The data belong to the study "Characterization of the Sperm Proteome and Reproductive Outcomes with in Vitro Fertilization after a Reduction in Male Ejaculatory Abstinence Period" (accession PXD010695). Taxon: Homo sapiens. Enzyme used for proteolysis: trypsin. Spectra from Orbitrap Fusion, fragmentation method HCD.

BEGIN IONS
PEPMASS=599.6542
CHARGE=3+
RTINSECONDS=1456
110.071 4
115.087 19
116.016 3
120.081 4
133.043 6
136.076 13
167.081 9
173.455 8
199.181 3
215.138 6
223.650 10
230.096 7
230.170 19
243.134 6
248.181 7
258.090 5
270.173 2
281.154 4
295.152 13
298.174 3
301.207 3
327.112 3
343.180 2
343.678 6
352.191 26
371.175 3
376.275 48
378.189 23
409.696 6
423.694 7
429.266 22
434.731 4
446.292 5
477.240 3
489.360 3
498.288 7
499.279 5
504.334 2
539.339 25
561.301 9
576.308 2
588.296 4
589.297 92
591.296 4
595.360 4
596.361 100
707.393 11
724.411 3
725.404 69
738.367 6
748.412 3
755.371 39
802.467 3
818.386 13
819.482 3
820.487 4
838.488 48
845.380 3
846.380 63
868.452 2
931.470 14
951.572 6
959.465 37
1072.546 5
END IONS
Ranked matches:
  (tmt)-AQC(cam)PC(cam)ILEGYK(tmt) 99%
PTMs: a TMT 6/10/11-plex tag on the N-terminus, carbamidomethylation on C3, carbamidomethylation on C5 and a TMT 6/10/11-plex tag on K11 | Molecular formula: C73[13C]8H131N17[15N]2O22S2 | Calculated mass: 1795.9367 Da | Mass error: +2.3 ppm | Protein match: Mucin-6 (MUC6, Q6W4X9) | Residues: 719-729 | Residues whose order the peaks leave open: P4-C5
Assigned peaks: 133.043 is imm(C(cam)); 136.076 is imm(Y); 215.138 is internal LE-CO; 230.096 is internal C(cam)P-CO; 230.170 is whole tag; 243.134 is internal LE; 258.090 is internal C(cam)P; 270.173 is y2(2+); 301.207 is b1; 371.175 is internal PC(cam)I; 376.275 is y1; 429.266 is b2; 539.339 is y2; 561.301 is a3; 589.297 is b3; 596.361 is y3; 707.393 is y4-H2O; 725.404 is y4; 818.386 is a5; 838.488 is y5; 846.380 is b5; 931.470 is a6; 951.572 is y6; 959.465 is b6; 1072.546 is b7